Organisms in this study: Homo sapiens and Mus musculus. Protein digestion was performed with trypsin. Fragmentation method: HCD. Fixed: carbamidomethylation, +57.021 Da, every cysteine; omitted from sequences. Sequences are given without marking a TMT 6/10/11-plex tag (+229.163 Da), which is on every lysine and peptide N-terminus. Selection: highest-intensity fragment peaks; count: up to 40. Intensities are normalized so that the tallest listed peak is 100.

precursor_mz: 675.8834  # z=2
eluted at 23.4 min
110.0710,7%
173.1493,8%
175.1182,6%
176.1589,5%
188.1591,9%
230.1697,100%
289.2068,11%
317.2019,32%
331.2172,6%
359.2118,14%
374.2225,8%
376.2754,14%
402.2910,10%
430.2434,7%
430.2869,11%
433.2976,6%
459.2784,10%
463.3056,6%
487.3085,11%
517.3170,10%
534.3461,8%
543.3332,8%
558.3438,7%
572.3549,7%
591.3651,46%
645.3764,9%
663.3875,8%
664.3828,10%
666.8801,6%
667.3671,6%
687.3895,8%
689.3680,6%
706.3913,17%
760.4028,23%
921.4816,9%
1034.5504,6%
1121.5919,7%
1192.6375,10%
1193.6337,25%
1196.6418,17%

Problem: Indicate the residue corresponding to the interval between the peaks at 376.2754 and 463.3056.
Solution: Between the peaks lies a gap of 87.0302, matching serine (S), for which the residue mass is 87.0320.

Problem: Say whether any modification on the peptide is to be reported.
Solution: No.

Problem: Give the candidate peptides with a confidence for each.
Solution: SGLAESNSK - 99%

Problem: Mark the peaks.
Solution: y1 at 376.2754, y2 at 463.3056, y4 at 664.3828, b1 at 317.2019, b2 at 374.2225, b3 at 487.3085, b4 at 558.3438, b5 at 687.3895, a1 at 289.2068, precursor-H2O^2 at 666.8801, precursor-NH3^2 at 667.3671, cleaved tag at 230.1697

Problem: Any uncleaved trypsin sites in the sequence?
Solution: Missed sites: 0.

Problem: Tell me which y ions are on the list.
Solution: y1, y2 and y4.